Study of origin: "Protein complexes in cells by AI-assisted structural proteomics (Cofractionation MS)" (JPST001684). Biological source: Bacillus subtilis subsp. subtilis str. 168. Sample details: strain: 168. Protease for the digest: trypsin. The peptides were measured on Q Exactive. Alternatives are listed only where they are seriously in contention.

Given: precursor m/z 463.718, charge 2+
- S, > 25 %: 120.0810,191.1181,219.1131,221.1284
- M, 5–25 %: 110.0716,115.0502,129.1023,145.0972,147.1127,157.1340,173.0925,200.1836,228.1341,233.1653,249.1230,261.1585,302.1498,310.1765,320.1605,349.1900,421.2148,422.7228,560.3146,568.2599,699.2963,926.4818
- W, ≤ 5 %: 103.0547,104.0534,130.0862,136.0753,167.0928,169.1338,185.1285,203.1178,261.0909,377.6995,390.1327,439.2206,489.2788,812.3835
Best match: NIMEYEK (highly likely, 90%)
Modifications: none
Chemical formula: C40H63N9O14S
Bond coverage: 5 of 6
Source protein: SPbeta prophage-derived glycosyltransferase SunS (sunS, O31986)
Organism: Bacillus subtilis
Neutral mass: 925.421 Da
Peak assignments: 147.1127 (y(1)), 439.2206 (y(3)), 568.2599 (y(4)), 699.2963 (y(5)), 812.3835 (y(6)), 228.1341 (b(2)), 129.1023 (y(1)-18), 130.0862 (y(1)-17), 104.0534 (immonium M), 136.0753 (immonium Y)